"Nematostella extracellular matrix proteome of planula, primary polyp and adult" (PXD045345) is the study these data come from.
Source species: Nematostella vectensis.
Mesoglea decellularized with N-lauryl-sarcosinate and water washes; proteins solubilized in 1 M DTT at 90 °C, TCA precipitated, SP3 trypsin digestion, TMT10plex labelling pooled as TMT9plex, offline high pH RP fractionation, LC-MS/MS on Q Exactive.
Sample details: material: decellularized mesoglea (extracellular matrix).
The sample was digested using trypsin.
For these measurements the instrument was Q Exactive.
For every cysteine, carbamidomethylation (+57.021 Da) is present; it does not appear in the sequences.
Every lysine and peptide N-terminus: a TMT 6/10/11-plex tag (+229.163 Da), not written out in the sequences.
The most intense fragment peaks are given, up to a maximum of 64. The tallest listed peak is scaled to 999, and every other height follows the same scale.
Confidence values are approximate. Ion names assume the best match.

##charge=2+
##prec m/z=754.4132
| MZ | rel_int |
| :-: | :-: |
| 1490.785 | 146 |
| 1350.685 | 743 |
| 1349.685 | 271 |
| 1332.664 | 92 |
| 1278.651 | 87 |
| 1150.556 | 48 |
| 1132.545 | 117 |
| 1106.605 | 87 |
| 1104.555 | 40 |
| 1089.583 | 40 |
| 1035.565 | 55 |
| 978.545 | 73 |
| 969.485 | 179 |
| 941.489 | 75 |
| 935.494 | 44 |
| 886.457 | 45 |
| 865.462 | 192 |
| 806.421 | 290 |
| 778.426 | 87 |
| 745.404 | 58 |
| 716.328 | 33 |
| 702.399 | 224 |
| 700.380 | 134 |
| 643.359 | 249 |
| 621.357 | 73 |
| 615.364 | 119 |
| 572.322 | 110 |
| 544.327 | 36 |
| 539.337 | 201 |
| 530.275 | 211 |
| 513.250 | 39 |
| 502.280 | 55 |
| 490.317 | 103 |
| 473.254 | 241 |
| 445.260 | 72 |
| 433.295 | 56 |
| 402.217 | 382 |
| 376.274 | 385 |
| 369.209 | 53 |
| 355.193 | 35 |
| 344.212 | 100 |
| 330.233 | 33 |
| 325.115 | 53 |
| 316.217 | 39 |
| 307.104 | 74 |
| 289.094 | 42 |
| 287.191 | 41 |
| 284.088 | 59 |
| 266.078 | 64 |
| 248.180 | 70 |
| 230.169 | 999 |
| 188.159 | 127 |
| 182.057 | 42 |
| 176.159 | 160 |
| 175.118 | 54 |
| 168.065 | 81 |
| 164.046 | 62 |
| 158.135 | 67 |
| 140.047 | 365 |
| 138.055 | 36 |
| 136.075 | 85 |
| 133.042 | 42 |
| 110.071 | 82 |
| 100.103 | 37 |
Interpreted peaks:
m/z 376.274: y1 +K
m/z 539.337: y2 +Y
m/z 702.399: y3 +Y
m/z 865.462: y4 +Y
m/z 978.545: y5 +L
m/z 1106.605: y6 +Q
m/z 287.191: b1 +G
m/z 402.217: b2 +D
m/z 530.275: b3 +Q
m/z 643.359: b4 +L
m/z 806.421: b5 +Y
m/z 969.485: b6 +Y
m/z 1132.545: b7 +Y
m/z 1089.583: y6-NH3
m/z 513.250: b3-NH3
m/z 502.280: a3
m/z 615.364: a4
m/z 778.426: a5
m/z 941.489: a6
m/z 1104.555: a7
m/z 745.404: precursor-H2O^2
m/z 136.075: imm. Y
m/z 230.169: intact tag
Leading candidate: GDQLYYYK 99%
Modified residues: only the fixed ones
Formula: C66[13C]8H108N12[15N]2O19
Theoretical neutral mass: 1506.8124 Da
Precursor error: -0.4 ppm
Intensity explained: 50%
Bond coverage: 7 of 7
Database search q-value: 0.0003
Residues whose order the peaks leave open: none